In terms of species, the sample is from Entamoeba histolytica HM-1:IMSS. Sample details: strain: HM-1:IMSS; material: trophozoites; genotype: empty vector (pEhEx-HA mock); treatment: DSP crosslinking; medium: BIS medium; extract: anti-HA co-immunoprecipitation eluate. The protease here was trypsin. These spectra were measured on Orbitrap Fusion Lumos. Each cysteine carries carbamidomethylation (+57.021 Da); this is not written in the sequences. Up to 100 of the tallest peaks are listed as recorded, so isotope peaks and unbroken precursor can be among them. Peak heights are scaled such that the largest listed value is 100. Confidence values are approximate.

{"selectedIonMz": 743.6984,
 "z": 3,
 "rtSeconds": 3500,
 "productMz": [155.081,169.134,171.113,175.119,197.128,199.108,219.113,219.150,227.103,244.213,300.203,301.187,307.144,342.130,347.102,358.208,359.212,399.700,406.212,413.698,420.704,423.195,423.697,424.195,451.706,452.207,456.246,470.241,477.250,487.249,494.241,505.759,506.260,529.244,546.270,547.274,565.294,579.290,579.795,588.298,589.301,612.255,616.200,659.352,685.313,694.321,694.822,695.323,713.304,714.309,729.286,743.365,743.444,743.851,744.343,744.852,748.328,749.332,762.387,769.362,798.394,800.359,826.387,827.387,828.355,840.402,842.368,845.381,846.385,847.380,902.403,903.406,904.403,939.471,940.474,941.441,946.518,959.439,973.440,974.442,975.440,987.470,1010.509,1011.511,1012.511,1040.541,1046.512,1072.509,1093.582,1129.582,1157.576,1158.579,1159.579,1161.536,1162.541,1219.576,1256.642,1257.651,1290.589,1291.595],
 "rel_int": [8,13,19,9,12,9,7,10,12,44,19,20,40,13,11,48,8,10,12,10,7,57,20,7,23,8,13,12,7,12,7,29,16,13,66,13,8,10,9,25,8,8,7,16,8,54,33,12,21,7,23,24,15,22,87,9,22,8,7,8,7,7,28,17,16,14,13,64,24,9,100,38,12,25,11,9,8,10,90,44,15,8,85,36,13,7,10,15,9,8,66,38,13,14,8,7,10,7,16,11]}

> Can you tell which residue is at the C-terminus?
Lysine [K].

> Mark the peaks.
ion	m/z
int GP	155.08
b2	171.11
int AF	219.11
y3	301.19
y4	358.21
y4 iso1	359.21
b8++	413.70
y8++	423.20
y8++ iso1	423.70
y8++ iso2	424.20
y9++	451.71
y9++ iso1	452.21
b9++	470.24
y5	487.25
b10++	505.76
b10++ iso1	506.26
b11++	579.29
b11++ iso1	579.80
y6	588.30
y6 iso1	589.30
a7	685.31
b7	713.30
b7 iso1	714.31
y7	748.33
y7 iso1	749.33
b8-CH4SO	762.39
a8	798.39
b8	826.39
b8 iso1	827.39
y8-NH3	828.36
y8	845.38
y8 iso1	846.39
y9	902.40
y9 iso1	903.41
y9 iso2	904.40
b9	939.47
b9 iso1	940.47
y10	973.44
y10 iso1	974.44
y10 iso2	975.44
b10	1010.51
b10 iso1	1011.51
b10 iso2	1012.51
y11	1072.51
b11-CH4SO	1093.58
a11	1129.58
b11	1157.58
b11 iso1	1158.58
b11 iso2	1159.58
y12	1219.58
b12	1256.64
b12 iso1	1257.65

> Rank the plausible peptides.
AVNM[+15.9949]SGHIIAFVAGPCTEGPGK - very strong

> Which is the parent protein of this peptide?
Protein transport protein SEC23 (EHI_008730, A0A8U0WPW4), residues 244 to 265.

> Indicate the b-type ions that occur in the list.
b2, b7, b8, b9, b10, b11 and b12.